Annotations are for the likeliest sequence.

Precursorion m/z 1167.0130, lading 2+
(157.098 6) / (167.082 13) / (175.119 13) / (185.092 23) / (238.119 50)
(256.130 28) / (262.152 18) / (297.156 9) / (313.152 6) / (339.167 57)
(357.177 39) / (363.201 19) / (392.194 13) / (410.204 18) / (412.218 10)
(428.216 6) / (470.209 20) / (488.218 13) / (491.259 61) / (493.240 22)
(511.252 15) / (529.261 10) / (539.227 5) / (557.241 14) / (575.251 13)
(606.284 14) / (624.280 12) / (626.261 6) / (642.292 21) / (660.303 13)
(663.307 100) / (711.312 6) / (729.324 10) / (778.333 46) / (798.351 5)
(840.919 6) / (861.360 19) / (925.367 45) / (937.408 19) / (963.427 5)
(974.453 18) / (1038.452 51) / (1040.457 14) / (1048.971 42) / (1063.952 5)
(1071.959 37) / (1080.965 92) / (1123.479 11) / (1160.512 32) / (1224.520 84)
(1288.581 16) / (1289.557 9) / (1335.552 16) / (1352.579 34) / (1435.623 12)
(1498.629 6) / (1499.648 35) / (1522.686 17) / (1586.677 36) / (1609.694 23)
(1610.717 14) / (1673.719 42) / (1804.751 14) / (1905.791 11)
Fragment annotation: 175.119 = y1 +R, 262.152 = y2 +S, 363.201 = y3 +T, 491.259 = y4 +Q, 606.284 = y5 +D, 663.307 = y6 +G, 778.333 = y7 +D, 925.367 = y8 +M[Oxidation], 1038.452 = y9 +L, 1224.520 = y11 +GE, 1352.579 = y12 +Q, 1499.648 = y13 +F, 1586.677 = y14 +S, 1673.719 = y15 +S, 1804.751 = y16 +M, 1905.791 = y17 +T, 1080.965 = y20(2+) +PSA, 357.177 = b4, 428.216 = b5 +A, 529.261 = b6 +T, 660.303 = b7 +M, 974.453 = y9-64, 1288.581 = y12-64, 1335.552 = y12-17, 1522.686 = y14-64, 1048.971 = y20-64(2+), 1071.959 = y20-18(2+), 339.167 = b4-18, 410.204 = b5-18, 511.252 = b6-18, 642.292 = b7-18, 729.324 = b8-18, 963.427 = b10-18, 157.098 = PS-28 internal, 167.082 = PS-18 internal, 185.092 = PS internal, 238.119 = APS-18 internal, 256.130 = APS internal, 488.218 = PSATM internal, 575.251 = PSATMS internal
Best hit: TAPSATMSSFQGELM[Oxidation]DGDQTSR
How sure: 0.99
Molecular formula: C93H149N27O39S2
Backbone bonds with an ion: 18 of 21
Protein: E3 ubiquitin-protein ligase RNF34 (RNF34, Q969K3)
Observed mass: 2332.011 Da
Stretches of unproven order: T1-A2, P3-S4, G12-E13

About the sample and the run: Sample species: Homo sapiens. Ion dissociation was performed by HCD.